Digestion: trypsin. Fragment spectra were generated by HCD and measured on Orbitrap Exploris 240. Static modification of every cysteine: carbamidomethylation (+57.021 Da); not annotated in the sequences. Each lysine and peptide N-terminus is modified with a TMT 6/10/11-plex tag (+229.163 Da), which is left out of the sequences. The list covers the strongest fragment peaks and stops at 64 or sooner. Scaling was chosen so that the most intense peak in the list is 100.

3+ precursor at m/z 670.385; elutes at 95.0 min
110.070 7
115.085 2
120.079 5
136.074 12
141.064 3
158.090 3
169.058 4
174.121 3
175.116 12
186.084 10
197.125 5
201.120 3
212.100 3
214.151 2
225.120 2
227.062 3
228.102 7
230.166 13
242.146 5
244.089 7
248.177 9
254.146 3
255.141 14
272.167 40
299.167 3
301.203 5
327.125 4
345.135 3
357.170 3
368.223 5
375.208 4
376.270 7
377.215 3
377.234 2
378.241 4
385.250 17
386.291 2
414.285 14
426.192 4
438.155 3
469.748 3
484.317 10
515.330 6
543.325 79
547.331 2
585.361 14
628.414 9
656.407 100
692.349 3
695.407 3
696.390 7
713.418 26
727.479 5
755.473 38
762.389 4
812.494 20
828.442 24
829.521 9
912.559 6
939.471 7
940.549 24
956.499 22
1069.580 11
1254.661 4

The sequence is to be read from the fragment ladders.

The 3+ precursor ion, m/z 670.385, has neutral mass 2008.133 Da.

In the y series, reading runs from the C-terminus and begins at water plus a proton (19.018):
y1 175.116: +156.098 = R
y2 272.167: +97.051 = P
y3 385.250: +113.083 = L/I
y4 484.317: +99.067 = V
y5 585.361: +101.044 = T
y6 713.418: +128.057 = Q
y7 828.442: +115.024 = D
y8 956.499: +128.057 = Q
y9 1069.580: +113.081 = L/I
y11 1254.661: +185.081 = perhaps A + N, or G + Q (order unknown)
The whole peptide (MH+) lies 754.48 above the last y ion, matching a gap, left open

From a start of one proton (1.007), the b ions read from the N-terminal end:
b1 301.203: +300.196 = A with the terminal +229.16
b2 414.285: +113.082 = L/I
b3 543.325: +129.040 = E
b4 656.407: +113.082 = L/I
b5 755.473: +99.066 = V
b6 812.494: +57.021 = G
b7 940.549: +128.055 = Q

The peptide that matches is ALELVGQLQDQTVLPR, with a calculated mass of 2008.152 Da. The masses do not tell L from I, so that choice is not read from the ladders.

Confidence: secure
Peak labels: 175.116 y1; 272.167 y2; 385.250 y3; 484.317 y4; 585.361 y5; 713.418 y6; 828.442 y7; 956.499 y8; 1069.580 y9; 1254.661 y11; 301.203 b1; 414.285 b2; 543.325 b3; 656.407 b4; 755.473 b5; 812.494 b6; 940.549 b7; 158.090 y1-NH3; 255.141 y2-NH3; 368.223 y3-NH3; 695.407 y6-H2O; 696.390 y6-NH3; 939.471 y8-NH3; 469.748 y8-H2O^2+; 386.291 a2; 515.330 a3; 628.414 a4; 727.479 a5; 912.559 a7; 186.084 GQ internal; 201.120 TV internal; 214.151 QL-CO internal; 242.146 QL internal; 244.089 QD internal; 299.167 GQL internal; 327.125 DQT-H2O internal; 345.135 DQT internal; 357.170 LQD internal; 230.166 whole tag